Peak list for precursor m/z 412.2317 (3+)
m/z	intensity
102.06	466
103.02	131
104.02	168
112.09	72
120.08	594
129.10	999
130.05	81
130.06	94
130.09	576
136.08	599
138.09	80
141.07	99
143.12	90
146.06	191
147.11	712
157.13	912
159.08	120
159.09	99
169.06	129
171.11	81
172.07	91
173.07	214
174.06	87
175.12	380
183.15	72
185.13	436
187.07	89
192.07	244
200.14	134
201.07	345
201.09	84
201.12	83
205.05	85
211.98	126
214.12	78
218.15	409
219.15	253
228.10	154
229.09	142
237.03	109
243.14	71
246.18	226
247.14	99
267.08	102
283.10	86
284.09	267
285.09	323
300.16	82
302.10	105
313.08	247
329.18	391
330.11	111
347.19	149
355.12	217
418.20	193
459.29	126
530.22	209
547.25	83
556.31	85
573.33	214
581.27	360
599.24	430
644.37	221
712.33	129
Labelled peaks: 147.11 = y_1, 246.18 = y_2, 459.29 = y_5, 573.33 = y_6, 644.37 = y_7, 247.14 = b_2, 129.10 = y_1-H2O, 130.09 = y_1-NH3, 556.31 = y_6-NH3, 219.15 = a_2, 214.12 = internal GGV, 229.09 = internal NGG, 329.18 = internal SAVA, 120.08 = imm(F)
Top hit: VFSSAVANGGVVK (confidence 99%)
Elemental formula: C55H91N15O17
Monoisotopic mass: 1233.6717 Da
Backbone bonds with an ion: 6 of 12
Species: Bacillus subtilis
Measured neutral mass: 1233.673 Da

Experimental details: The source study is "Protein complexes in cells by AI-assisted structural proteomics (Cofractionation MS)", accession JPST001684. Organism(s): Bacillus subtilis subsp. subtilis str. 168. The sample: strain: 168. Proteolysis: trypsin. Source instrument: Q Exactive.